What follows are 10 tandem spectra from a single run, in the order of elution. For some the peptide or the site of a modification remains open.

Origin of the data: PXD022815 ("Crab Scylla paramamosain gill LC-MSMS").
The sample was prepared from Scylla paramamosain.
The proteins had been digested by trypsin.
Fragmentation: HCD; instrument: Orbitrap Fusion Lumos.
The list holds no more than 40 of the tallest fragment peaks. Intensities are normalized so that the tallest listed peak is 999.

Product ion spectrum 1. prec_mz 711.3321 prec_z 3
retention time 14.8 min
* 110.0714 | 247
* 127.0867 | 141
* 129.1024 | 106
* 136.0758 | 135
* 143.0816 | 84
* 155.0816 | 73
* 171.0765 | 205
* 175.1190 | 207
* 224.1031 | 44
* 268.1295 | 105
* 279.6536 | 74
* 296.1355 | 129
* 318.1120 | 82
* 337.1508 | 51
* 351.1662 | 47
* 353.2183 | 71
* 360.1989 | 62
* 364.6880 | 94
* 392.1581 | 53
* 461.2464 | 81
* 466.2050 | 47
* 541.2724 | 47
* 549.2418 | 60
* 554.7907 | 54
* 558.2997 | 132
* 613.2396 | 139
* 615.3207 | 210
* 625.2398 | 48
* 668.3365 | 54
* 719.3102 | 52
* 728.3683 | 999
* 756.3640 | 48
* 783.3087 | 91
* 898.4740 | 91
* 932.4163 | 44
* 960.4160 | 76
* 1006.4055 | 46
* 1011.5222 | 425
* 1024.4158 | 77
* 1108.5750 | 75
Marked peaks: 175.12 -> y1, 360.20 -> y3, 461.25 -> y4, 558.30 -> y5, 279.65 -> y5++, 615.32 -> y6, 728.37 -> y7, 364.69 -> y7++, 898.47 -> y9, 1011.52 -> y10, 1108.58 -> y11, 554.79 -> y11++, 296.14 -> b3, 466.21 -> b5, 613.24 -> b6, 783.31 -> b8, 392.16 -> b8++, 1024.42 -> b11, 541.27 -> y5-NH3, 549.24 -> b6-CH4SO, 719.31 -> b8-CH4SO, 960.42 -> b11-CH4SO, 1006.41 -> b11-H2O, 127.09 -> int(GP-CO), 143.08 -> int(P(+15.99)G-CO), 155.08 -> int(GP), 171.08 -> int(P(+15.99)G), 268.13 -> int(P(+15.99)GP), 318.11 -> int(P(+15.99)GM(+15.99)), 110.07 -> imm H
Proposed sequence: TGHP(+15.99)GM(+15.99)P(+15.99)GPSGPP(+15.99)GLP(+15.99)GPTGQR
Chance of being right: 75%

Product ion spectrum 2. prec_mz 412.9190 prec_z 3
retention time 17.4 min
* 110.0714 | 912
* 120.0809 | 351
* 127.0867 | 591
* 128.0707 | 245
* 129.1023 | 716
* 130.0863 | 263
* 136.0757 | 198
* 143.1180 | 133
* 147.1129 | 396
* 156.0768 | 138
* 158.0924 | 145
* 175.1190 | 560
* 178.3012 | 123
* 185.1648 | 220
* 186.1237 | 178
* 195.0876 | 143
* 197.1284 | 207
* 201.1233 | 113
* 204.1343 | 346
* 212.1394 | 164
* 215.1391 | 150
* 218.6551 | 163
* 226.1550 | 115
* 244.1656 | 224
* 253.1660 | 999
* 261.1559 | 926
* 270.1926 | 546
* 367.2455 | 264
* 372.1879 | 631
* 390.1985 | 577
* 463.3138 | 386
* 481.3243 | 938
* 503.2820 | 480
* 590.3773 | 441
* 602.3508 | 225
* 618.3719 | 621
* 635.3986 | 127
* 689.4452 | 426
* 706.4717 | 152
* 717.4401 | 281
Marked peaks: -
Proposed sequence: not identified

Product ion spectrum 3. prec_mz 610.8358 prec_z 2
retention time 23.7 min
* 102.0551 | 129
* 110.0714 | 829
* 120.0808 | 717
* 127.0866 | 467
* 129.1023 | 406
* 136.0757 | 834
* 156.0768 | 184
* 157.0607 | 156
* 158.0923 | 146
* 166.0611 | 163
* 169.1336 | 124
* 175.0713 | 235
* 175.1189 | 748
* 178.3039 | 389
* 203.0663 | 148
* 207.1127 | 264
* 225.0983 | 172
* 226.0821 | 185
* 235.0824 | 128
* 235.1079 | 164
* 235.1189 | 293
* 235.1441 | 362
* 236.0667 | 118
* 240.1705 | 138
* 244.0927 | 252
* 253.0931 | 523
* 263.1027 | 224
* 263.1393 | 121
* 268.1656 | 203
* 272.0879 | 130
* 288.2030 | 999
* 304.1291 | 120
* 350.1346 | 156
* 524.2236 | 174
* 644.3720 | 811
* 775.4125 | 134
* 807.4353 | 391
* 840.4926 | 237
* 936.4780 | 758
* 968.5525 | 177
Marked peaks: 175.12 -> y1, 288.20 -> y2, 644.37 -> y6, 807.44 -> y7, 936.48 -> y8, 158.09 -> y1-NH3, 268.17 -> b2-NH3, 102.06 -> imm E, 136.08 -> imm Y
Proposed sequence: IK(+43.01)EYPTASLR
Chance of being right: 65%
Could also be: (+43.01)-IKEYPTASLR (prob. 25%)
The site of the modification is ambiguous.

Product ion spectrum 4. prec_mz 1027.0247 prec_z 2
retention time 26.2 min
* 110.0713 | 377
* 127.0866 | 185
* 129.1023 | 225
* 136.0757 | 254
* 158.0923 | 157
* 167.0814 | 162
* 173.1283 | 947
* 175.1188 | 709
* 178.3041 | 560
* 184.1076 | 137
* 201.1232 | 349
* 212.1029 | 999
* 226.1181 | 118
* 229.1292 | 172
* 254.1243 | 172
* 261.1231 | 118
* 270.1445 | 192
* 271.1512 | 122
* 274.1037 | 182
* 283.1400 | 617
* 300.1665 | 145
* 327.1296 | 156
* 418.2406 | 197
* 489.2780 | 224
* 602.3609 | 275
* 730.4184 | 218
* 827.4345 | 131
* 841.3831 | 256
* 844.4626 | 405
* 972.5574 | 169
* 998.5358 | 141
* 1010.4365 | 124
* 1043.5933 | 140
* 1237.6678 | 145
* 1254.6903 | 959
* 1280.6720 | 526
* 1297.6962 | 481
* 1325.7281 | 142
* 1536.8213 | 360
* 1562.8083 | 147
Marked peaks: -
Proposed sequence: no reliable match

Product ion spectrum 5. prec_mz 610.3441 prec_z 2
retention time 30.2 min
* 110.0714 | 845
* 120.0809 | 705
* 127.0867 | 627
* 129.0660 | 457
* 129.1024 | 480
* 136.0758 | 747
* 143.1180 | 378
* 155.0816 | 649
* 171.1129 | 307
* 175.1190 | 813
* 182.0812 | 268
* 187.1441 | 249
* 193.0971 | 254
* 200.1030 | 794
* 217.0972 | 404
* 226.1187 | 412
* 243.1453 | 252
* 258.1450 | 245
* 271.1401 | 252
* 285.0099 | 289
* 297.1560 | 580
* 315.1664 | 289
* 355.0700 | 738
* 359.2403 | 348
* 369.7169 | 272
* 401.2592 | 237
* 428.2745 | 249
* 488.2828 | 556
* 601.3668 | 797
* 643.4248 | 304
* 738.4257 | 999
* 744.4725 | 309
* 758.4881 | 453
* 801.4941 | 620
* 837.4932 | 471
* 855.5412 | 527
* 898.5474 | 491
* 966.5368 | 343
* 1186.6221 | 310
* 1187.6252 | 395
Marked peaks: 175.12 -> y1, 643.42 -> y5, 744.47 -> y6, 801.49 -> y7, 898.55 -> y8, 217.10 -> b2-H2O, 120.08 -> imm F
Proposed sequence: FSSPGTALK(+43.01)IR
Chance of being right: 90%
PTMs: carbamylation on K9; Calculated monoisotopic mass: 1218.6721 Da; Explained intensity: 19%

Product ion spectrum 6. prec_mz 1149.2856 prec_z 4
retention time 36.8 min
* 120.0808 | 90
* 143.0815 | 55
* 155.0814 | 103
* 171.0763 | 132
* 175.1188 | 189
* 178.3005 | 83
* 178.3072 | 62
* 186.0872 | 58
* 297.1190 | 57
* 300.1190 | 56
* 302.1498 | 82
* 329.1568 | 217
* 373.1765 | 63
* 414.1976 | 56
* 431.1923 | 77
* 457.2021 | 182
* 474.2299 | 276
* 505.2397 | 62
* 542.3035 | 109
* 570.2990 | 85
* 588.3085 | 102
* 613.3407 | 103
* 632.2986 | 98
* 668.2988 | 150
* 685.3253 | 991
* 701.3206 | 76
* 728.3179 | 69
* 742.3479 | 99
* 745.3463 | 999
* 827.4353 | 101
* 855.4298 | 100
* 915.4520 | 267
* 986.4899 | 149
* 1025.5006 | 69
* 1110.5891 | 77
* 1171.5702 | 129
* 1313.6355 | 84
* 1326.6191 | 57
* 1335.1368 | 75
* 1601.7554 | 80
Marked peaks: 505.24 -> b8-NH3++, 120.08 -> imm F
Proposed sequence: QQQQKQEQAVPPINPKEMFHTSEYSQWDAN(+0.98)GLPTHDAEGK as its M+1 isotope
Chance of being right: 25%
Could also be: ISAEDMAAMSLGDHHITSYGTFSFM(+15.99)AALMGNGNITHPLTTNPR (prob. 20%); QQQQKQEQAVPPIN(+0.98)PKEMFHTSEYSQWDANGLPTHDAEGK as its M+1 isotope (prob. 5%)

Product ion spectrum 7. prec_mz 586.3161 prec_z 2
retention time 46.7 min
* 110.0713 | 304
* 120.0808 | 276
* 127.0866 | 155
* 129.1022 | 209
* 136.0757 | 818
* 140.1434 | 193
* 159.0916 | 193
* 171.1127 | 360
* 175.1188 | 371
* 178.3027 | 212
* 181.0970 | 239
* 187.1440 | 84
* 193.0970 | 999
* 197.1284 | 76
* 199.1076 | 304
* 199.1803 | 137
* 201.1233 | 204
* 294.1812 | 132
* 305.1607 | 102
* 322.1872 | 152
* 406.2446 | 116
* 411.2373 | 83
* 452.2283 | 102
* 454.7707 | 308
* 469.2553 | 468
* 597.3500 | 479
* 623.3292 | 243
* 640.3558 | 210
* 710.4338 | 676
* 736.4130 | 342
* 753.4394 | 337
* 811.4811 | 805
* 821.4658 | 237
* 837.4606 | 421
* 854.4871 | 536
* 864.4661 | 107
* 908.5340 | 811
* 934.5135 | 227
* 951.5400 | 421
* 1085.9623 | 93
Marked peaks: -
Proposed sequence: no reliable match

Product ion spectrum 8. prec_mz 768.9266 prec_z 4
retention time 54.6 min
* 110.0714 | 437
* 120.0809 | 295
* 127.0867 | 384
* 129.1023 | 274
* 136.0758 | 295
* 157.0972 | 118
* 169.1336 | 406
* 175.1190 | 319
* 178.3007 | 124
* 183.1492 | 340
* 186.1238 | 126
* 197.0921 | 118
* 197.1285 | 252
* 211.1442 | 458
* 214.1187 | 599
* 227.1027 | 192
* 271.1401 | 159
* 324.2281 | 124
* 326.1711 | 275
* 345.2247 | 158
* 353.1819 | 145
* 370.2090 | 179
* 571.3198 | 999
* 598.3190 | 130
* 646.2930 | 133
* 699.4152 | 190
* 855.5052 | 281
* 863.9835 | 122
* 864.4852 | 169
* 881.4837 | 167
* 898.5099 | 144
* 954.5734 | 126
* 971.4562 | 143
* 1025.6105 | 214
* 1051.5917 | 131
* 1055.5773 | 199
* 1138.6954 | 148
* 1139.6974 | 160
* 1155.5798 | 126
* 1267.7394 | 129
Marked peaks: -
Proposed sequence: no reliable match

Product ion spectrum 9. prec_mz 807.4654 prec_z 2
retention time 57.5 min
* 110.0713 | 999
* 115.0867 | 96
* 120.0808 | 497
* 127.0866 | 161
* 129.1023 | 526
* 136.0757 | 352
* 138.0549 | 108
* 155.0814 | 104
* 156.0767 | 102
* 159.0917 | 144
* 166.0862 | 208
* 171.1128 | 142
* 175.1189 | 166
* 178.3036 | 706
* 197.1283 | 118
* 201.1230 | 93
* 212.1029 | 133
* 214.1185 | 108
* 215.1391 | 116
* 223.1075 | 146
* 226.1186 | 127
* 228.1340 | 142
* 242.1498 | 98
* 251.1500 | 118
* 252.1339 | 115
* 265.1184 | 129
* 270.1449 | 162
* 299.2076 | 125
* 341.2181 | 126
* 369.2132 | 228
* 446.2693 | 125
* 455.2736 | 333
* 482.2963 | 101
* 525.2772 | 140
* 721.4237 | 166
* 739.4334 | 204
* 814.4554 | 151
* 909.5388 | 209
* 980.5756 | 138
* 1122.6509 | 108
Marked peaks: 166.09 -> y1, 739.43 -> b7, 909.54 -> b9, 455.27 -> b9++, 980.58 -> b10, 1122.65 -> b12, 721.42 -> b7-H2O, 446.27 -> b9-H2O++, 215.14 -> a2, 214.12 -> int(AAA), 228.13 -> int(IGG), 242.15 -> int(IGA), 252.13 -> int(PTA-H2O), 270.14 -> int(PTA), 341.22 -> int(AVIG), 369.21 -> int(PTAV), 482.30 -> int(PTAVI), 120.08 -> imm F
Proposed sequence: ELKPTAVIGAAAIGGVF
Chance of being right: 80%

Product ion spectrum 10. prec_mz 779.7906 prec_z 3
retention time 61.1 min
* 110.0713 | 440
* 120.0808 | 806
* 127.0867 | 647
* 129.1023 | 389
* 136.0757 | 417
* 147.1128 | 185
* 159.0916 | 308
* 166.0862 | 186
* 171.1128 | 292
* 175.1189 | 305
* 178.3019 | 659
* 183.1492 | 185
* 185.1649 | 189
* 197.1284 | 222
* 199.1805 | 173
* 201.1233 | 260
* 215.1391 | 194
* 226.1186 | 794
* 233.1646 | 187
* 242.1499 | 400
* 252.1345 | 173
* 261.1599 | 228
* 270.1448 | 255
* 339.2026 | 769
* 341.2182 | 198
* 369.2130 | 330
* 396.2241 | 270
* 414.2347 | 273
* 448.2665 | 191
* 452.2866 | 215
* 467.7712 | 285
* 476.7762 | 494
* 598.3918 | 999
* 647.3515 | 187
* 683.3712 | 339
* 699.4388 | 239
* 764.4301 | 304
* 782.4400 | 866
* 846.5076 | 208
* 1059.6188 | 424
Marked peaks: 147.11 -> y1, 598.39 -> y5, 699.44 -> y6, 846.51 -> y7, 1059.62 -> y10, 414.23 -> b3, 683.37 -> b6, 782.44 -> b7, 448.27 -> b8++, 476.78 -> b9++, 129.10 -> y1-H2O, 341.22 -> y6-H2O++, 396.22 -> b3-H2O, 764.43 -> b7-H2O, 467.77 -> b9-H2O++, 215.14 -> a2, 171.11 -> int(AV), 226.12 -> int(PQ), 242.15 -> int(QL), 252.13 -> int(PTA-H2O), 270.14 -> int(PTA), 339.20 -> int(PQL), 369.21 -> int(PTAV), 452.29 -> int(PQLL), 120.08 -> imm F
Proposed sequence: ELK(+43.01)PTAVIGAAAIGGVFTPQLLK
Chance of being right: 35%
Could also be: (+43.01)-ELKPTAVIGAAAIGGVFTPQLLK (prob. 5%)
The site of the modification is ambiguous.